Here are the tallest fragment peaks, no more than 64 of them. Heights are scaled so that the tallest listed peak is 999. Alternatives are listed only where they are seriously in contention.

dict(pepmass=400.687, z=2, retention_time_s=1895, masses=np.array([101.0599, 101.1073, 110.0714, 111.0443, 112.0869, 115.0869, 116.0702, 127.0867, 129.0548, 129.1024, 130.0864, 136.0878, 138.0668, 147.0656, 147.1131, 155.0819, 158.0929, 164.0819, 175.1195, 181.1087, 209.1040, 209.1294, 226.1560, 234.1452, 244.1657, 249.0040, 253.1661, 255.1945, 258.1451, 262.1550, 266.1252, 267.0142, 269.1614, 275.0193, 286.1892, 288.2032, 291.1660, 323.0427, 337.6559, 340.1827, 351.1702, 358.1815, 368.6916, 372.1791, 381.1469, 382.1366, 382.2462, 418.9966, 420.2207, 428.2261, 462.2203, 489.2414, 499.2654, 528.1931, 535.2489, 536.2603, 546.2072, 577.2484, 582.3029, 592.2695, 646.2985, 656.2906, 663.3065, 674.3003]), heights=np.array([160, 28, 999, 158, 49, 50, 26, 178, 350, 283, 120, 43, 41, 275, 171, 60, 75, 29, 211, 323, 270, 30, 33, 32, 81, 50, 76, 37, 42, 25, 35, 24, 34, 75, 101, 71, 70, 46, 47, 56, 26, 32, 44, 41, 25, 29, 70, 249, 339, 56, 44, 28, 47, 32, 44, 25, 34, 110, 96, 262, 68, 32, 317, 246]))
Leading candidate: HAGN[Deamidated]SGTR
Confidence: 0.99
Modified residues: deamidation on N4 | Molecular formula: C30H49N13O13 | Calculated mass: 799.3573 Da | Explained intensity: 41% | Bond coverage: 5 of 7 | Neutral mass: 799.359 Da
Assignments: y1+ at 175.1195; y4+ at 420.2207; y5+ at 535.2489; y6+ at 592.2695; y7+ at 663.3065; b2+ at 209.1040; b3+ at 266.1252; y1-NH3+ at 158.0929; a2+ at 181.1087; imm. H at 110.0714; imm. R-NH3 at 112.0869

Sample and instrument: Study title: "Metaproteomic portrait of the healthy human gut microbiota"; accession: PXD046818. Sample conditions: organism: human gut metagenome; material: feces; clinical group: healthy. The digesting enzyme was trypsin. Mass spectrometer: orbitrap. Fragmentation method: HCD.